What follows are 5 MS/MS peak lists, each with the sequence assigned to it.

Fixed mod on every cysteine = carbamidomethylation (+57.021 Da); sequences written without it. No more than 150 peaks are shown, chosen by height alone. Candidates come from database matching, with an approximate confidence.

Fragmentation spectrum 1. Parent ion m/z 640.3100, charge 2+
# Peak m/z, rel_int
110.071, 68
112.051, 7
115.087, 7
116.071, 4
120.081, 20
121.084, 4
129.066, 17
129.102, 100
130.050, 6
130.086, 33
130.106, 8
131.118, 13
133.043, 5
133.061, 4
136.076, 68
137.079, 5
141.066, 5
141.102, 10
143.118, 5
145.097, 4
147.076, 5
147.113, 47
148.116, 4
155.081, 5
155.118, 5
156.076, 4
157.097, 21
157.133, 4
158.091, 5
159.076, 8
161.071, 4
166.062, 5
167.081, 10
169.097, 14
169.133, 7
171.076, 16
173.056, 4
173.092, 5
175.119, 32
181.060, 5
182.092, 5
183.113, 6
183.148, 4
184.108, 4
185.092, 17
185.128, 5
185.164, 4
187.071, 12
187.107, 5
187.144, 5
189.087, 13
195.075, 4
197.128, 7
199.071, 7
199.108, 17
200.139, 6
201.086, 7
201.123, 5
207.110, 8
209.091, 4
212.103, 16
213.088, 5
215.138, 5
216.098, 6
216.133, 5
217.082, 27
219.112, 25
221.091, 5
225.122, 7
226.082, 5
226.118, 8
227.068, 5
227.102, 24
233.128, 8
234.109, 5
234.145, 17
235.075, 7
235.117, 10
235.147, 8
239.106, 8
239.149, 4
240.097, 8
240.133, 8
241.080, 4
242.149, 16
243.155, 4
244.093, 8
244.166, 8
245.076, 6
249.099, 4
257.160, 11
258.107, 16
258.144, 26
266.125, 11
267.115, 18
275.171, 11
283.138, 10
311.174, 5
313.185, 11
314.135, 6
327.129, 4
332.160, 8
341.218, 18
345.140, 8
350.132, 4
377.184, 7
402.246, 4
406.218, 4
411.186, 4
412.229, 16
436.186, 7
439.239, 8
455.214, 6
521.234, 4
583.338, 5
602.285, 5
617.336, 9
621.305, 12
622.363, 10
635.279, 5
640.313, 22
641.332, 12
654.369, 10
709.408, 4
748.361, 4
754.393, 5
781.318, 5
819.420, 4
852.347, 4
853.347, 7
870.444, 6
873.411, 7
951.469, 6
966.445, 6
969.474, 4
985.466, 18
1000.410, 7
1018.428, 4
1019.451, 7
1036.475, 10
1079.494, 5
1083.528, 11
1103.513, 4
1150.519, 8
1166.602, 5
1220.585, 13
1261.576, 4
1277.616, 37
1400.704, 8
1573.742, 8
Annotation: 129.102 = y(1)-18, 130.086 = y(1)-17, 130.106 = y(1)-18 13C, 147.113 = y(1), 148.116 = y(1) 13C, 183.113 = b(2)-17, 200.139 = b(2), 257.160 = y(2)-18, 258.144 = y(2)-17, 275.171 = y(2), 311.174 = b(3)-18, 521.234 = y(4), 635.279 = y(5), 748.361 = y(6), 873.411 = b(8), 1150.519 = y(10)
Best hit: KAEMALNDMQK with an M+1 precursor
Chance of being right: 85%
Lower-ranked matches: none found
Measured neutral mass: 1278.605 Da (M+1 peak)

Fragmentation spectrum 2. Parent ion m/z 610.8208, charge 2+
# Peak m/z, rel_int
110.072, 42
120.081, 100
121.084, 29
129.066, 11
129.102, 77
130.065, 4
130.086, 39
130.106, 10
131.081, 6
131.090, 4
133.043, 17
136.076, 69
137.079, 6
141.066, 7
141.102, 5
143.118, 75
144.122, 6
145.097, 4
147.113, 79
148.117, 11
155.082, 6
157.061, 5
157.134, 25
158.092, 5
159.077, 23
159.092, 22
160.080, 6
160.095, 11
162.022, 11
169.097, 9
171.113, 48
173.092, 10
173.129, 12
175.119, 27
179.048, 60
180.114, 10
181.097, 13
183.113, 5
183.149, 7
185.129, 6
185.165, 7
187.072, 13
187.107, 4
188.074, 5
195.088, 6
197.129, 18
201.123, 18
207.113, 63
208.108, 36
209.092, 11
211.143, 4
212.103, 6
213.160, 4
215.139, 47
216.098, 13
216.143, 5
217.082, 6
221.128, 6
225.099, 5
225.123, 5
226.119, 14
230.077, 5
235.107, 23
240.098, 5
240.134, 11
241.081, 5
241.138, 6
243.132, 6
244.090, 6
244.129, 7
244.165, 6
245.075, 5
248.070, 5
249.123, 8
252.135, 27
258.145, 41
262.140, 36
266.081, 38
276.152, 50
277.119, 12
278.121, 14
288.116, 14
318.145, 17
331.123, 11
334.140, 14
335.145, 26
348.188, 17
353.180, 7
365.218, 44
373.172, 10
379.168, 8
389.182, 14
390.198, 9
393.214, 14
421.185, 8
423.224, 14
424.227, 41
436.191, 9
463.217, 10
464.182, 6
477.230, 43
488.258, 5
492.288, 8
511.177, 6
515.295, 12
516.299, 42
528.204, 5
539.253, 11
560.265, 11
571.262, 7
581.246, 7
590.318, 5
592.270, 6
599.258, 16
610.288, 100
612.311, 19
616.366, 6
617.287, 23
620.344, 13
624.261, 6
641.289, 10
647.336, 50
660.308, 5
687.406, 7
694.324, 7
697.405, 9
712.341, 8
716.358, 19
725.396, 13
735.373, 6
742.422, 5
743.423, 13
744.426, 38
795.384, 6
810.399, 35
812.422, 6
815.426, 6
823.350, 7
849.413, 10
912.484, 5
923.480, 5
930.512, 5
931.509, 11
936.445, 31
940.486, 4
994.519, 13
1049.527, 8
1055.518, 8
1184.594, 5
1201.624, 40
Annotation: 129.102 = y(1)-18, 130.086 = y(1)-17, 130.106 = y(1)-18 13C, 131.090 = y(1)-17 13C, 136.076 = imm. Y, 137.079 = imm. Y 13C, 147.113 = y(1), 148.117 = y(1) 13C, 208.108 = b(2)-18, 209.092 = b(2)-17, 226.119 = b(2), 240.134 = internal GIS-18, 244.129 = y(2)-18, 258.145 = internal GIS, 262.140 = y(2), 331.123 = internal SQD, 373.172 = y(3)-17, 390.198 = y(3), 393.214 = b(4)-17, 477.230 = y(4), 590.318 = y(5), 647.336 = y(6), 725.396 = b(7)-18, 810.399 = y(7), 923.480 = y(8), 940.486 = b(9)-18, 994.519 = y(9), 1055.518 = b(10)-18
Best hit: QPALYGISQDK with an M+1 precursor
Chance of being right: 99%
Lower-ranked matches: none found
Measured neutral mass: 1219.627 Da (M+1 peak)

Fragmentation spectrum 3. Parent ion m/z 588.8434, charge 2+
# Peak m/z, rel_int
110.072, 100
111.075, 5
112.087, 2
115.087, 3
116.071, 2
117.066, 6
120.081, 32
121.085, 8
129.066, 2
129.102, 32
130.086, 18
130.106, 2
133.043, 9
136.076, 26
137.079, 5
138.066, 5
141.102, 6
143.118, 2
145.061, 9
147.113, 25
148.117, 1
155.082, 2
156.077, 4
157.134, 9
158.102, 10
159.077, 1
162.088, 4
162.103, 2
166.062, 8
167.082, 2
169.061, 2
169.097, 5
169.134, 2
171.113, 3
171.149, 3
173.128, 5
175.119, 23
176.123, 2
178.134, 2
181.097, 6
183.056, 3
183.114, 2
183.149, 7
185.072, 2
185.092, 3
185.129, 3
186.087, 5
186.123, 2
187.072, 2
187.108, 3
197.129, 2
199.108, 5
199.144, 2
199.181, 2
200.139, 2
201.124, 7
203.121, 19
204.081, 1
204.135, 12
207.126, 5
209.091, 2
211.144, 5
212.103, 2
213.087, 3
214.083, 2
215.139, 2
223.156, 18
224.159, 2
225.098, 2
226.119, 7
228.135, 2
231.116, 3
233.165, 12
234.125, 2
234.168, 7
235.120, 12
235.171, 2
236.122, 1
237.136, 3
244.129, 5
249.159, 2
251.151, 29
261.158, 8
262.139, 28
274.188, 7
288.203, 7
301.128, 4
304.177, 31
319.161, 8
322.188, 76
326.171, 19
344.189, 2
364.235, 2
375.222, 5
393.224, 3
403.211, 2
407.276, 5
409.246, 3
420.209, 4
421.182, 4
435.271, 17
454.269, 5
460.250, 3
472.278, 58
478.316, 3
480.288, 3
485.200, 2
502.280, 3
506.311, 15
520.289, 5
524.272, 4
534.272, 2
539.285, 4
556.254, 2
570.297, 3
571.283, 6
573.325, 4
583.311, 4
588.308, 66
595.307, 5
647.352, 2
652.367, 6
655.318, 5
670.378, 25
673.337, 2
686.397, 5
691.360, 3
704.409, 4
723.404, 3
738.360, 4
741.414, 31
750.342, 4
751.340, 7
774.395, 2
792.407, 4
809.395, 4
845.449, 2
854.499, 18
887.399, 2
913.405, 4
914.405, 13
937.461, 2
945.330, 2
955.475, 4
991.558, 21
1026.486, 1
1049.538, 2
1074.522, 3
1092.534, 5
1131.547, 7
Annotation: 110.072 = imm. H, 111.075 = imm. H 13C, 129.102 = y(1)-18, 130.086 = y(1)-17, 130.106 = y(1)-18 13C, 141.102 = internal AP-28, 147.113 = y(1), 148.117 = y(1) 13C, 157.134 = a(2), 169.097 = internal AP, 171.113 = internal PT-28, 181.097 = internal PT-18, 183.149 = internal PL-28, 185.129 = b(2), 199.108 = internal PT, 211.144 = internal PL, 223.156 = internal LH-28, 224.159 = internal LH-28 13C, 244.129 = y(2)-18, 251.151 = internal LH, 262.139 = y(2), 304.177 = b(3)-18, 322.188 = b(3), 326.171 = internal PLD, 364.235 = internal LHL, 375.222 = y(3), 407.276 = a(4), 409.246 = internal PTPL, 435.271 = b(4), 454.269 = y(4)-18, 472.278 = y(4), 478.316 = a(5), 506.311 = b(5), 524.272 = internal PTPLD, 573.325 = y(5), 652.367 = y(6)-18, 670.378 = y(6), 686.397 = b(7)-18, 704.409 = b(7), 723.404 = y(7)-18, 741.414 = y(7), 854.499 = y(8), 991.558 = y(9)
Best hit: ALHLAPTPLDK with an M+1 precursor
Chance of being right: 99%
Lower-ranked matches: none found
Measured neutral mass: 1175.672 Da (M+1 peak)

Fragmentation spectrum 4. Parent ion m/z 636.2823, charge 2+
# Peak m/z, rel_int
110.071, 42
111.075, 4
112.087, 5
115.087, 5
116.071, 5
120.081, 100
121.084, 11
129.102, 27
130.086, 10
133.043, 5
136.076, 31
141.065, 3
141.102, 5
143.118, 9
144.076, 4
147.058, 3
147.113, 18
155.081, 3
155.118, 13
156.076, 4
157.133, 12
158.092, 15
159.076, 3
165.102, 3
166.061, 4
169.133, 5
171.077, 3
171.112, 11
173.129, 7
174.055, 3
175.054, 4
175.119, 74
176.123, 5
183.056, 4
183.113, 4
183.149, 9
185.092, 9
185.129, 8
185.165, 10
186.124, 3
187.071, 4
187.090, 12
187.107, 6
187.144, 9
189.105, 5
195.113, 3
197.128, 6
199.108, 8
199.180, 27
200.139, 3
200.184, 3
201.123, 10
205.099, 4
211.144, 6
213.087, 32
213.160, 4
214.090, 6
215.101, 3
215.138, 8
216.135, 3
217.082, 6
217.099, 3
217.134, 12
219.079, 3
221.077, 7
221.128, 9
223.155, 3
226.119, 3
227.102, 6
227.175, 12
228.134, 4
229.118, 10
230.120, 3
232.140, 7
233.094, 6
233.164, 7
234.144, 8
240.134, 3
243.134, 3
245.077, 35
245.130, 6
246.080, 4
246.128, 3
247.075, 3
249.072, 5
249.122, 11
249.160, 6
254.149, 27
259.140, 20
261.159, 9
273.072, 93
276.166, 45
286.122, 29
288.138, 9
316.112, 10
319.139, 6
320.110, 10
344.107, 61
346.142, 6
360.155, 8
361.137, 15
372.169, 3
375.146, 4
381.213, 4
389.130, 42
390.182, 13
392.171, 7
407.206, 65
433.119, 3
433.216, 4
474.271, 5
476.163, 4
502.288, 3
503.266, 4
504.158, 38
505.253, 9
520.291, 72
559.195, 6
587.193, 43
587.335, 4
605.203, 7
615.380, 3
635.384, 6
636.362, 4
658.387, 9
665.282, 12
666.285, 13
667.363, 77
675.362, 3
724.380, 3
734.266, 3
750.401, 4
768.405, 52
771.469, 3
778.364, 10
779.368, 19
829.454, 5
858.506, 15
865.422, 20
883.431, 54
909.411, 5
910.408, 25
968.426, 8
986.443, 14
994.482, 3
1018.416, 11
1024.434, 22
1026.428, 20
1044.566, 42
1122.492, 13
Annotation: 112.087 = imm. R-17, 120.081 = imm. F, 121.084 = imm. F 13C, 133.043 = imm. C(cam), 158.092 = y(1)-17, 175.119 = y(1), 176.123 = y(1) 13C, 217.134 = a(2), 232.140 = y(2), 245.130 = b(2), 360.155 = b(3), 375.146 = y(3)-17, 392.171 = y(3), 505.253 = y(4), 665.282 = y(5), 666.285 = y(5) 13C, 778.364 = y(6), 779.368 = y(6) 13C, 909.411 = y(7), 910.408 = y(7) 13C, 1024.434 = y(8)
Best hit: FPDMLCLCGR with an M+3 precursor
Chance of being right: 90%
Lower-ranked matches: none found
Measured neutral mass: 1270.550 Da (M+3 peak)

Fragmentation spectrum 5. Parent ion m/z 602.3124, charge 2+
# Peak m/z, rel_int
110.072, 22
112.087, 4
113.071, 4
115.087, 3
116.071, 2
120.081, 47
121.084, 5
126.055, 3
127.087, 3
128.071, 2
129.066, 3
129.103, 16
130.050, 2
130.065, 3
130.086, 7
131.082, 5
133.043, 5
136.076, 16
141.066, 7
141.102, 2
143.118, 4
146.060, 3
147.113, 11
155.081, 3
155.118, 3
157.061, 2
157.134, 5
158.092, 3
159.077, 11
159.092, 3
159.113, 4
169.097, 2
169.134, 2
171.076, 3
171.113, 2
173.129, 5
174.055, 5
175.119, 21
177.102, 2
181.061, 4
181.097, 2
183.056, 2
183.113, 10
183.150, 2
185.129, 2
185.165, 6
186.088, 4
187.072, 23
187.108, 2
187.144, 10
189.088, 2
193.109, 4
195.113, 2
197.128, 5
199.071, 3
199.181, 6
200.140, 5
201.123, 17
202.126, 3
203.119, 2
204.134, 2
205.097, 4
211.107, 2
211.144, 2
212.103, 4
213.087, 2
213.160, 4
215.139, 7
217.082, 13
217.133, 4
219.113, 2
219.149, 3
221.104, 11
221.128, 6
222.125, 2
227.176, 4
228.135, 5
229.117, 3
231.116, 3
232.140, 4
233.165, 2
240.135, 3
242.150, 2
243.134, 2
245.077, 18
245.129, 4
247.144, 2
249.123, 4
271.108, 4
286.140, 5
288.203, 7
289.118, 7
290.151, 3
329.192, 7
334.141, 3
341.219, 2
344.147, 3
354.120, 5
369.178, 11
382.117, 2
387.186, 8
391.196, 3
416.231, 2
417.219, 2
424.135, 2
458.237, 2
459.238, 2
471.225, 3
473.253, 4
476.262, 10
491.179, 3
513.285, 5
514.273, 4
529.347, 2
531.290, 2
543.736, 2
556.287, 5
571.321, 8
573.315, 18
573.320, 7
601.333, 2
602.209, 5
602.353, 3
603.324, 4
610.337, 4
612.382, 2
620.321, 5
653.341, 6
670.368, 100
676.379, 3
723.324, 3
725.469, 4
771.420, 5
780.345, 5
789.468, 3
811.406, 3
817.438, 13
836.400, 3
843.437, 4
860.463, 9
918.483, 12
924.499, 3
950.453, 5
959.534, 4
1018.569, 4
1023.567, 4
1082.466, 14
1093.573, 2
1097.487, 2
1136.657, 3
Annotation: 112.087 = imm. R-17, 120.081 = imm. F, 121.084 = imm. F 13C, 158.092 = y(1)-17, 159.077 = a(2), 175.119 = y(1), 187.072 = b(2), 232.140 = y(2), 286.140 = b(3), 369.178 = b(4)-18, 387.186 = b(4), 459.238 = y(4)-17, 476.262 = y(4), 556.287 = y(5)-17, 573.315 = y(5), 653.341 = y(6)-17, 670.368 = y(6), 817.438 = y(7), 918.483 = y(8)
Best hit: GEVTFPPPFGR
Chance of being right: 99%
Lower-ranked matches: none found
Measured neutral mass: 1202.610 Da

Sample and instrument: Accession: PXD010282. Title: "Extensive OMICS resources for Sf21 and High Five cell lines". The study's record names Spodoptera frugiperda and Trichoplusia ni. Digestion: trypsin. Processing: isotope clusters collapsed and converted to charge 1; other peaks left as measured.